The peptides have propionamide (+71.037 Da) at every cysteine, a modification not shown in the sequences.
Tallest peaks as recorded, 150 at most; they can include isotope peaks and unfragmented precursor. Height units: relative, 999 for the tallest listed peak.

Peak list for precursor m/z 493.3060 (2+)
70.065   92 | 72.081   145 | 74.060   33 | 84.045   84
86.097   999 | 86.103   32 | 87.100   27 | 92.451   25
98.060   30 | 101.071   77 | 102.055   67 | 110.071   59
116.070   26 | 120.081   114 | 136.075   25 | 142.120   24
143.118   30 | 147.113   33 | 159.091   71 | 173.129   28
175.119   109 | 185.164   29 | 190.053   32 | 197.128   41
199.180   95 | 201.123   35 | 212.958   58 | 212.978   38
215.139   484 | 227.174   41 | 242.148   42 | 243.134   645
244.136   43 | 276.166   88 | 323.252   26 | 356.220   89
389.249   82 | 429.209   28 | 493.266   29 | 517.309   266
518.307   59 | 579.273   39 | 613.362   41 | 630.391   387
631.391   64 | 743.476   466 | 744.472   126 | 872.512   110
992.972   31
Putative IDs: {"LEILQLTR": "confident"}
Modifications: none
Mass error: +0.7 ppm
Share of listed intensity explained: 77%
Precursor neutral mass: 984.597 Da
Stretches of unproven order: none
Peaks accounted for: [(86.097, "imm L/I"), (243.134, "b2"), (215.139, "a2"), (743.476, "y6"), (630.391, "y5"), (517.309, "y4"), (872.512, "y7"), (175.119, "y1"), (199.180, "int IL-CO"), (356.220, "b3"), (276.166, "y2"), (84.045, "imm E-H2O"), (389.249, "y3"), (101.071, "imm Q"), (102.055, "imm E"), (631.391, "y5 M+1"), (244.136, "b2 M+1"), (242.148, "int LQ"), (227.174, "int IL"), (613.362, "y5-NH3"), (74.060, "imm T"), (87.100, "imm L/I M+1")]

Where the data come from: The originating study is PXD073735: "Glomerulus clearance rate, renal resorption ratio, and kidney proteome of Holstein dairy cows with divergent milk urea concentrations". Species sampled: Bos taurus. Sample conditions: strain: German Holstein; material: kidney cortex and medulla; medium: total mixed ration, 15% crude protein. Protease for the digest: trypsin. Instrument | Q Exactive HF.